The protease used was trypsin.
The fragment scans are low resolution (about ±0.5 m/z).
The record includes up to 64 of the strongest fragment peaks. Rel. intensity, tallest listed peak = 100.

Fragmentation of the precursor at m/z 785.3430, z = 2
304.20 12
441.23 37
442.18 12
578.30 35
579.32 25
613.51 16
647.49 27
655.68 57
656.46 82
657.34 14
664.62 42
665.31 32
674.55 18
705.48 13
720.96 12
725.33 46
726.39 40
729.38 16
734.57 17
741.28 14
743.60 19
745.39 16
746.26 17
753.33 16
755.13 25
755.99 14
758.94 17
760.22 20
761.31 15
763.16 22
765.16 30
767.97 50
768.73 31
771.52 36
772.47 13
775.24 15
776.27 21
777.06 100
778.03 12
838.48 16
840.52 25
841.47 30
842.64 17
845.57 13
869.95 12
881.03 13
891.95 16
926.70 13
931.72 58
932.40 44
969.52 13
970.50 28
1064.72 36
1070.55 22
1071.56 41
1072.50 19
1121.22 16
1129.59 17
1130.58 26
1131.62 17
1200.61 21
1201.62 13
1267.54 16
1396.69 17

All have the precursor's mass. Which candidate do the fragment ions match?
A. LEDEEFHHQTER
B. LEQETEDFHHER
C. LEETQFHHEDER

Candidate B. Matched b and y ions by option: 3 for A, 10 for B and 3 for C.

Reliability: firm
Annotated peaks:
304.20: y2+
441.23: y3+
578.30: y4+
725.33: y5+
840.52: y6+
969.52: y7+
1070.55: y8+
664.62: y10++
845.57: b7+
1129.59: b9+
776.27: precursor-H2O++
442.18: y3+ 13C